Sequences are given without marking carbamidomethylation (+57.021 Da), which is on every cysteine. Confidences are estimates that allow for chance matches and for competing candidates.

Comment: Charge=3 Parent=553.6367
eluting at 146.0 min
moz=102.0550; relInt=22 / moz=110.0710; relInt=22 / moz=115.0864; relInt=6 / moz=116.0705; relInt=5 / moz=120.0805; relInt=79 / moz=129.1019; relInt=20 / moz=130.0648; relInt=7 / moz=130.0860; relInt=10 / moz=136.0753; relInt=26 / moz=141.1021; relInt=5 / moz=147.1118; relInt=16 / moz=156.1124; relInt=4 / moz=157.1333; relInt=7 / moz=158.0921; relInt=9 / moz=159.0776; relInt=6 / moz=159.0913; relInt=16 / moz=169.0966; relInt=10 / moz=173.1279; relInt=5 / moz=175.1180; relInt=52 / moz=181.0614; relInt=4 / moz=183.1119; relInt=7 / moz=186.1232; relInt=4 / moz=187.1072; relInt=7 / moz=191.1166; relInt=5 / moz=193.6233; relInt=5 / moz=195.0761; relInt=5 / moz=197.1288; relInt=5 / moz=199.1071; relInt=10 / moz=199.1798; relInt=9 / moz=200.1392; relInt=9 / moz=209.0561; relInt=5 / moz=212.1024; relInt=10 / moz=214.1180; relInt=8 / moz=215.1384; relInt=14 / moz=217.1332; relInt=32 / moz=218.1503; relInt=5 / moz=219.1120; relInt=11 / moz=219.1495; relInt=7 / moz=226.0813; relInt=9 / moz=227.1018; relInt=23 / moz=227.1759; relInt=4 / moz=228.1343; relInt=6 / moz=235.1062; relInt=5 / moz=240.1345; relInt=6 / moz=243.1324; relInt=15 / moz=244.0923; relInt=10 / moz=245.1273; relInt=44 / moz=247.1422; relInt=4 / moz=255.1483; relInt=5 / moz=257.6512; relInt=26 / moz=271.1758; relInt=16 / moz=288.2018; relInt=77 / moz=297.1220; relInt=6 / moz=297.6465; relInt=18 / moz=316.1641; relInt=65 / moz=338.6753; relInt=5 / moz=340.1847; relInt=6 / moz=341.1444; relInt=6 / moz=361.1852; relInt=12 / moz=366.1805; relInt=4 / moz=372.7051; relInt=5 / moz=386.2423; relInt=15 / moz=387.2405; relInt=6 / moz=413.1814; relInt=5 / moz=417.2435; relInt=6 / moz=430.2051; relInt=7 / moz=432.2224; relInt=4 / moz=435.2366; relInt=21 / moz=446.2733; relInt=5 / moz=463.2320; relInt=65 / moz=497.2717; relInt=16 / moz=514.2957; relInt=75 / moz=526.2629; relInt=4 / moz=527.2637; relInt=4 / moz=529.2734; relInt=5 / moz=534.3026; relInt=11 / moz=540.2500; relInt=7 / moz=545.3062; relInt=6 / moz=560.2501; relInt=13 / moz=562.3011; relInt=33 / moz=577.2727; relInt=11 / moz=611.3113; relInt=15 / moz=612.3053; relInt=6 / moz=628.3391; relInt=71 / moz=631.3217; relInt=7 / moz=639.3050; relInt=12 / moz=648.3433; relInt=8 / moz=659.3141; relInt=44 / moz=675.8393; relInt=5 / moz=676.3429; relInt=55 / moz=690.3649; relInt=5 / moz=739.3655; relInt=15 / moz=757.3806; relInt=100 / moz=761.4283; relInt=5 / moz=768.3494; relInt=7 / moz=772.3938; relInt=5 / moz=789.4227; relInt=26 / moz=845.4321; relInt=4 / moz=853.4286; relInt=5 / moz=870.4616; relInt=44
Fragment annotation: y1+ +R 175.1180, y2+ +I 288.2018, y3+ +E 417.2435, y4+ +P 514.2957, y4++ 257.6512, y5+ +N 628.3391, y6+ +E 757.3806, y7+ +L 870.4616, b2+ +PF 245.1273, b3+ +A 316.1641, b4+ +F 463.2320, b5+ +V 562.3011, b6+ +N 676.3429, b7+ +I 789.4227, y1-NH3+ 158.0921, y2-NH3+ 271.1758, y4-NH3+ 497.2717, y5-NH3+ 611.3113, y6-H2O+ 739.3655, b6-NH3+ 659.3141, b7-NH3+ 772.3938, a2+ 217.1332, a4+ 435.2366, a5+ 534.3026, a6+ 648.3433, a7+ 761.4283, VN-CO internal 186.1232, FA-CO internal 191.1166, PE-CO internal 199.1071, IL-CO internal 199.1798, NI-CO internal 200.1392, NP internal 212.1024, VN internal 214.1180, LE-CO internal 215.1384, FA internal 219.1120, FV-CO internal 219.1495, EN-H2O internal 226.0813, PE internal 227.1018, IL internal 227.1759, NI internal 228.1343, LE internal 243.1324, EN internal 244.0923, FV internal 247.1422, PEI internal 340.1847, ENP internal 341.1444, FVN internal 361.1852, FAF internal 366.1805, AFVN internal 432.2224, imm. E 102.0550, imm. F 120.0805
Best candidate: PFAFVNILENPEIR (prob. 0.99)
Theoretical neutral mass: 1657.8828 Da; Precursor error: +3.3 ppm; Intensity explained: 76%; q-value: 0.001; Precursor neutral mass: 1657.888 Da; Residues the ladder does not order: P1-F2

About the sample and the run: The digest was prepared with trypsin. The mass spectrometer used was Q Exactive, with HCD as the fragmentation method.